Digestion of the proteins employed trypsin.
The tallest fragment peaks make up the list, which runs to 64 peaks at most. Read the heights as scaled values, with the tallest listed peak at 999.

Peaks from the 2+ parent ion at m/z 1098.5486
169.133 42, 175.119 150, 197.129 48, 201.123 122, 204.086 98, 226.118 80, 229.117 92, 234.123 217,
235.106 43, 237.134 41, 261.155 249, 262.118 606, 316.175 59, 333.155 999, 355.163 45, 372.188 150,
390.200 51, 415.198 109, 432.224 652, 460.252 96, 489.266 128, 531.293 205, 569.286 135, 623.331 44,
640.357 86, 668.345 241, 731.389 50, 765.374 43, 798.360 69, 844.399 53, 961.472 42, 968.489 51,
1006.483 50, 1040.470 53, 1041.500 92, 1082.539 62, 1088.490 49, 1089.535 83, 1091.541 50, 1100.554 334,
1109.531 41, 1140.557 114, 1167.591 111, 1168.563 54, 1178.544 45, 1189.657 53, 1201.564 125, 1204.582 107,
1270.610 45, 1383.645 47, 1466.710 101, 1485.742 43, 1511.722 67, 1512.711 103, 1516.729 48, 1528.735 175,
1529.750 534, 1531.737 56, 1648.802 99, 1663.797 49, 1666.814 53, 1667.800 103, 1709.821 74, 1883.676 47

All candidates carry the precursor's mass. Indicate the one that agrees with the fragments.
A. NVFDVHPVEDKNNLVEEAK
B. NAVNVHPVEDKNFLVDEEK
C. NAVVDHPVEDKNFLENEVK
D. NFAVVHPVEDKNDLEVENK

D, i.e. NFAVVHPVEDKNDLEVENK.

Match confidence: very strong, 99%
Identified fragments:
169.133	internal-PV-28
197.129	internal-PV
201.123	internal-VE-28
229.117	internal-VE
234.123	a2
237.134	internal-VH
261.155	y2
262.118	b2
333.155	b3
372.188	y3-18
390.200	y3
415.198	b4-17
432.224	b4
489.266	y4
531.293	b5
640.357	a6
668.345	b6
731.389	y6
968.489	b17(2+)
1089.535	prec-18(2+)
1511.722	y13-17
1528.735	y13
1648.802	y14-17